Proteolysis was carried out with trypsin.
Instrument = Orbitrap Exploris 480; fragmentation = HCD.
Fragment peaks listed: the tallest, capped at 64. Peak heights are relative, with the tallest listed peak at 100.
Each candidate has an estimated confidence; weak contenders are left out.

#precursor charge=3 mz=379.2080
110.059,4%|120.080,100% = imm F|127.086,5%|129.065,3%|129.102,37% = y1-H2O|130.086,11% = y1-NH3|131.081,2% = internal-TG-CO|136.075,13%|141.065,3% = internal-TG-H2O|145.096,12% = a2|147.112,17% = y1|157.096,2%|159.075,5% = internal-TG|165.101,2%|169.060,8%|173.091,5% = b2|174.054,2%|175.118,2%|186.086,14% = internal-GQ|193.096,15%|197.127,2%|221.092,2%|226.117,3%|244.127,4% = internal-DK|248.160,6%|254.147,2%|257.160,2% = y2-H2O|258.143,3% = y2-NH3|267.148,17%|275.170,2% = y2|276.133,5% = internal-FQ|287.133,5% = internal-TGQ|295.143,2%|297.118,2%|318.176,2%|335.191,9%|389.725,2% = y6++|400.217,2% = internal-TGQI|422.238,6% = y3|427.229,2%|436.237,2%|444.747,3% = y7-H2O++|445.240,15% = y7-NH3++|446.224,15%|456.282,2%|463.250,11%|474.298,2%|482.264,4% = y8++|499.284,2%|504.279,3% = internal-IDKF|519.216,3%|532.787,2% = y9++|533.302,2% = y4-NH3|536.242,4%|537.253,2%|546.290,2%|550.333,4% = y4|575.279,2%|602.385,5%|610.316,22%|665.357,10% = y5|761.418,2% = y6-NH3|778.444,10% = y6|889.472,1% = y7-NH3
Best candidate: ATGQIDKFQK (99%)
Matched intensity: 62%
Observed mass: 1134.602 Da